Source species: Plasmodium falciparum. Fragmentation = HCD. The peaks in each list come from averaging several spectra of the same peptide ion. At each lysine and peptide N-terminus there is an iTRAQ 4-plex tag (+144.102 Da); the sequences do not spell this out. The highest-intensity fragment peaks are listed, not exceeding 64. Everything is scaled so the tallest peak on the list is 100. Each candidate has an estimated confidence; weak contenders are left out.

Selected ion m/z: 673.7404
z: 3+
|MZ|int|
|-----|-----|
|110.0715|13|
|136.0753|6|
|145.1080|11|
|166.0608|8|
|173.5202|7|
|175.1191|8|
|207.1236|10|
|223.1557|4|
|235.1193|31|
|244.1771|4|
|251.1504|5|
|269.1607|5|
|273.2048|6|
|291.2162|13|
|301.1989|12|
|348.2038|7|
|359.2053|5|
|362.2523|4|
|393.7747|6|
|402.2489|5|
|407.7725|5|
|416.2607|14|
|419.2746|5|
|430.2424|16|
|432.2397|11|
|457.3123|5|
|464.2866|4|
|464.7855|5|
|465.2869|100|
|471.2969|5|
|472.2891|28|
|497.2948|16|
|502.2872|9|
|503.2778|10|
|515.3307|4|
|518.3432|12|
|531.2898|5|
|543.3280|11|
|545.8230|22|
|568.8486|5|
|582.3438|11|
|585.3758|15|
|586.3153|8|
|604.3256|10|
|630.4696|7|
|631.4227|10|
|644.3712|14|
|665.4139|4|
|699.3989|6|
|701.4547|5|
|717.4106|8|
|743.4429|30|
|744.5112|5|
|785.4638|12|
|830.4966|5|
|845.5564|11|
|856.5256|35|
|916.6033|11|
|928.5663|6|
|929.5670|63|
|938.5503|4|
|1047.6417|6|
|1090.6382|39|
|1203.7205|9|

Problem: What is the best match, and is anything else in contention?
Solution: RAGKLDPHLVLDQLR
Probability correct: 99%
Alternatives: none in contention

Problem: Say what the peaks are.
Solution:
* 110.0715 = imm(H)
* 145.1080 = cleaved tag
* 175.1191 = y1
* 207.1236 = PH-CO internal
* 223.1557 = HL-CO internal
* 235.1193 = PH internal
* 251.1504 = HL internal
* 348.2038 = PHL internal
* 407.7725 = b5^2
* 416.2607 = y3
* 465.2869 = b6^2
* 497.2948 = y8^2
* 531.2898 = y4
* 545.8230 = y9^2
* 582.3438 = b8^2
* 644.3712 = y5
* 701.4547 = b4
* 743.4429 = y6
* 856.5256 = y7
* 929.5670 = b6
* 1090.6382 = y9

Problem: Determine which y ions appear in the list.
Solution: y1, y3, y4, y5, y6, y7, y8 and y9.